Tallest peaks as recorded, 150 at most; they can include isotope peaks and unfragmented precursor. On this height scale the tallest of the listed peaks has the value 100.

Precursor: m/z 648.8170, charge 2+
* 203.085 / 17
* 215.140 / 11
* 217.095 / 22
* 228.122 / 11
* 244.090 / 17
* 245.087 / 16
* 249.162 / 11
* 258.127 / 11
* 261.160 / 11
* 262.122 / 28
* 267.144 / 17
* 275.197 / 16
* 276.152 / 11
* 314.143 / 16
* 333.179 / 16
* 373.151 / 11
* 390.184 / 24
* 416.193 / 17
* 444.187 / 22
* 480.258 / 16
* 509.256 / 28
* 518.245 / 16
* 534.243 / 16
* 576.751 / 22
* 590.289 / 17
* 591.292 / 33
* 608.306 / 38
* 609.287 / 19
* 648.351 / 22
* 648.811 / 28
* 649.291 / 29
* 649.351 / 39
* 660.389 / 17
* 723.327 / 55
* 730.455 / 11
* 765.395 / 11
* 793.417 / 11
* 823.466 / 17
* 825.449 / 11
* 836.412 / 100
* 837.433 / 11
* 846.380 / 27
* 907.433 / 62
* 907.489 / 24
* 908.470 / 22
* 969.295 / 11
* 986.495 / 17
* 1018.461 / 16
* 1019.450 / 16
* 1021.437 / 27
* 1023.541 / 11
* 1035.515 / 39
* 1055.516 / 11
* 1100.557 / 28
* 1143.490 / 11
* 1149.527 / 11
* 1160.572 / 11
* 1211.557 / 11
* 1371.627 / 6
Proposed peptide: FNQALDQFGEK (confidence 99%)
Elemental formula: C58H85N15O19
Calculated monoisotopic mass: 1295.6146 Da
Precursor error: +3.7 ppm
Explained intensity: 32%
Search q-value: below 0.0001
Precursor neutral mass: 1295.619 Da
Peak assignments:
836.412 → y7
723.327 → y6
1035.515 → y9
608.306 → y5
262.122 → b2
509.256 → y9-H2O++
390.184 → b3
444.187 → b4-NH3
590.289 → y5-H2O
333.179 → y3
276.152 → y2
373.151 → b3-NH3

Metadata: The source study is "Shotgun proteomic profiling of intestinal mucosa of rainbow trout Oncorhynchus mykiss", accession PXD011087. The sample under study is from Oncorhynchus mykiss. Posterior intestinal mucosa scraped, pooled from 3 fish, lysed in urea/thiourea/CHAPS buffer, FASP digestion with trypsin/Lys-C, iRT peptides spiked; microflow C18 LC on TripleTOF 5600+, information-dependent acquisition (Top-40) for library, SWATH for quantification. Sample conditions: material: posterior intestinal mucosa; treatment: mock exposure (sterile tryptic soya broth); time: 3 days post exposure; extract: FASP tryptic digest. The protein sample was treated with trypsin for digestion. Data acquired on TripleTOF 5600.